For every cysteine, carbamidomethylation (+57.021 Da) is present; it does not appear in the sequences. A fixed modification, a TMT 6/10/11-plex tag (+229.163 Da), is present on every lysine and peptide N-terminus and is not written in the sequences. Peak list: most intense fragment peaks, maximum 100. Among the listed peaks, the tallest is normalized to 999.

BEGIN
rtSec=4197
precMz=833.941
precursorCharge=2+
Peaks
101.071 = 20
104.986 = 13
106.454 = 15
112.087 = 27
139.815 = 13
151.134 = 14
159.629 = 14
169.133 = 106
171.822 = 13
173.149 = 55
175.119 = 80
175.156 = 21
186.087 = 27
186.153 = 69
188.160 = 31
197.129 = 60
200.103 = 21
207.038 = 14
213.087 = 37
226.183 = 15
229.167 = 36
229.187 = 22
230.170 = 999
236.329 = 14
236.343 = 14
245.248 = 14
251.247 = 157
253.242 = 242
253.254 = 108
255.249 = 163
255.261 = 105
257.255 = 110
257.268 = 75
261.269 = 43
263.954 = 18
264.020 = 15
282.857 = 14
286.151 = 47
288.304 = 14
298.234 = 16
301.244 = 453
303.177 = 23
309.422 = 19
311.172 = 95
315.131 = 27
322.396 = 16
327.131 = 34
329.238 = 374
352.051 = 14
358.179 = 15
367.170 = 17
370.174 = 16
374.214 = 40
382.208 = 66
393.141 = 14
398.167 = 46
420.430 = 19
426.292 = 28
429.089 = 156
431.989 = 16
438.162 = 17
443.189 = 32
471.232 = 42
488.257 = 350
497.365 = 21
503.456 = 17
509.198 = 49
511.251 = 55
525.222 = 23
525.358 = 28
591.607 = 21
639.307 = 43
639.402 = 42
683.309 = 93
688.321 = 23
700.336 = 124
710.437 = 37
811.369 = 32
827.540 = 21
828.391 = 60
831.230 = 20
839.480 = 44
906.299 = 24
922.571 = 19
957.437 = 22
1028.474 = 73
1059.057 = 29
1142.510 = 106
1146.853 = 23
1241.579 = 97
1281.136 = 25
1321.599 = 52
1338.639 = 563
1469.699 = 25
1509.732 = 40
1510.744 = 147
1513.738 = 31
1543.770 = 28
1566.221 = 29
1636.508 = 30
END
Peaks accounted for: 175.119 y1 +R; 303.177 y2 +Q; 374.214 y3 +A; 488.257 y4 +N; 700.336 y6 +PD; 828.391 y7 +Q; 957.437 y8 +E; 1028.474 y9 +A; 1142.510 y10 +N; 1241.579 y11 +V; 1338.639 y12 +P; 329.238 b1 +V; 426.292 b2 +P; 525.358 b3 +V; 639.402 b4 +N; 710.437 b5 +A; 839.480 b6 +E; 286.151 y2-NH3; 471.232 y4-NH3; 683.309 y6-NH3; 811.369 y7-NH3; 301.244 a1; 497.365 a3; 169.133 int PV-CO; 186.087 int NA; 197.129 int PV; 200.103 int AQ; 213.087 int PD; 311.172 int PVN; 315.131 int NAE; 327.131 int PDN; 382.208 int PVNA; 398.167 int PDNA; 443.189 int NAEQ; 511.251 int PVNAE; 639.307 int PVNAEQ; 101.071 imm Q; 112.087 imm R-NH3; 230.170 tag ion
Sequence: VPVNAEQPDNAQR (prob. 99%)
PTMs: only the fixed ones
Monoisotopic mass: 1665.8637 Da
Backbone bonds with an ion: 11 of 12
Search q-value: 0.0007
Neutral mass: 1665.867 Da
Termini: one end was not made by the enzyme
Order taken from the database: P8-D9

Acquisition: The specimen is from Cyprinodon variegatus. Recorded for this sample: run type: fraction series; material: liver; sex: male; TMT mix: 5 ethinyl estradiol 100 ng/L pools and 5 solvent control (DMSO) pools; time: 7 days exposure. Digestion: trypsin. Run on LTQ Orbitrap Elite.